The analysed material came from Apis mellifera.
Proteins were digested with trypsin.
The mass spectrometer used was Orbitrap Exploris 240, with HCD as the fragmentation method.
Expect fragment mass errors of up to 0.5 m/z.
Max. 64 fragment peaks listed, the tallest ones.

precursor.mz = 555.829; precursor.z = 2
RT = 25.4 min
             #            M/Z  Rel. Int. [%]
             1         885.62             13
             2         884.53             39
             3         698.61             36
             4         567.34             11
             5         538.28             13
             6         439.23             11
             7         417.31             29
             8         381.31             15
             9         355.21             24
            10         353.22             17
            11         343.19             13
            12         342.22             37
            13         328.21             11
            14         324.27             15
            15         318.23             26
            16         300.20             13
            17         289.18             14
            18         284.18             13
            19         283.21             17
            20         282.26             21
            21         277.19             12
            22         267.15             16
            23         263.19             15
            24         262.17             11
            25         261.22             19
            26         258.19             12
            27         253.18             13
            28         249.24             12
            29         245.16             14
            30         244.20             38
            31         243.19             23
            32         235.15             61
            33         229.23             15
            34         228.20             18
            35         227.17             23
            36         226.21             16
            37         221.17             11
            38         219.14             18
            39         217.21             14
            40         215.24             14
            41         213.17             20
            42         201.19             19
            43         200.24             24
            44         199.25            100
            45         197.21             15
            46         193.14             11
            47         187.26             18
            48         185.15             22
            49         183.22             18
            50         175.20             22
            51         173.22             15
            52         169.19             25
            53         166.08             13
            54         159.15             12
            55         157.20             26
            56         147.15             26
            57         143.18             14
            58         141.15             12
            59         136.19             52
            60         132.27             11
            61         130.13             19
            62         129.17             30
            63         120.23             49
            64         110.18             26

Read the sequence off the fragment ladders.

The precursor's neutral mass is 1109.643 Da, given m/z 555.829 and charge 2+.

y ions in order from the C-terminus, measured from water plus a proton (19.018):
y1 147.15: +128.13 = K/Q
y2 261.22: +114.07 = N
y3 318.23: +57.01 = G
y4 417.31: +99.08 = V
y? 698.61: +281.30 = a stretch that the mass alone does not identify
y? 884.53: +185.92 = a gap that fits W, or A + D, or E + G, or S + V (order open)
Gap between the last y ion and the whole peptide (MH+): 226.12 = a gap that fits E + P, or L/I + L/I (order open)

The b ladder begins at 1.007 (a proton) and is read from the N-terminus:
b2 227.17: +226.16 = a gap that fits E + P, or L/I + L/I (order open)
b3 342.22: +115.05 = D

From b 342.22, y 698.61 and the neutral mass: 70.83 = A

Putting the steps together: (226.16 Da)DA(281.30 Da)VGN(K/Q). This is not a full sequence.

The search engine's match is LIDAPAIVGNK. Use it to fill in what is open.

The gap of 226.16 is LI, calculated 226.168.
The gap of 281.30 is PAI, calculated 281.174.
Its calculated mass is 1109.644 Da, and the precursor gives 1109.643.

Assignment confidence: firm
Peak identities:
y1-H2O	129.17
y1	147.15
a2	199.25
b2	227.17
y2-H2O	243.19
y2-NH3	244.20
y2	261.22
y3-H2O	300.20
y3	318.23
b3-H2O	324.27
b3	342.22
y4	417.31
y7	698.61
y9	884.53
y9 13C	885.62